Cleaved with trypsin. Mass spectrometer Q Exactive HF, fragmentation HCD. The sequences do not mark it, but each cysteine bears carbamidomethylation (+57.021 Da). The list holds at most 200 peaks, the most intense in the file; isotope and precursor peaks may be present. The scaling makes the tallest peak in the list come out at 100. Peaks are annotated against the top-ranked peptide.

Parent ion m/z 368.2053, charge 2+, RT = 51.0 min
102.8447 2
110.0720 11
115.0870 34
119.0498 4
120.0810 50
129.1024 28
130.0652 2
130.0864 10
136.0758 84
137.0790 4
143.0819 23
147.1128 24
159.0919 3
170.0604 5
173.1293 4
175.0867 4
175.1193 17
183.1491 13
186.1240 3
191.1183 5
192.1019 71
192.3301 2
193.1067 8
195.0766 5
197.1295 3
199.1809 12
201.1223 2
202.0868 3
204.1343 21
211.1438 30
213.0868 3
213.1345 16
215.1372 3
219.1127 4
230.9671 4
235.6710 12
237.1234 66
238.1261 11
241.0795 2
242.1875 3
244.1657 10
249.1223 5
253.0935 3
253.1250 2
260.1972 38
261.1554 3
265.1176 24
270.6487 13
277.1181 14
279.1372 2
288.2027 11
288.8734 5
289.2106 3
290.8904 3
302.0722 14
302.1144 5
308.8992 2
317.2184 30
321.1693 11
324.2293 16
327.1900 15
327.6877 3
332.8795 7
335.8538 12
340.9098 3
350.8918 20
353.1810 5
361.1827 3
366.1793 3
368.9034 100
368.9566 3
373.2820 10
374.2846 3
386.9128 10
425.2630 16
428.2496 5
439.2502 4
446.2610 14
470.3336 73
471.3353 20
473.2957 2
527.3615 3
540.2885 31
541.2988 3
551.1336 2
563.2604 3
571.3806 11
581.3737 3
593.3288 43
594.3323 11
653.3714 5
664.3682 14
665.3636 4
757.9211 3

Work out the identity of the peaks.
- immonium F, 120.0810
- y5, 593.3288
- a2, 115.0870
- y3, 317.2184
- y1-H2O, 129.1024
- y1, 147.1128
- b2, 143.0819
- y2, 204.1343
- y6, 664.3682
- y4, 446.2610
- y5 iso1, 594.3323
- y1-NH3, 130.0864
- y4-H2O, 428.2496
- y2-H2O, 186.1240

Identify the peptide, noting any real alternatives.
AAFELGK [secure]

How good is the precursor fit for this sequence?
Calc. m/z 368.2054, error -0.3 ppm.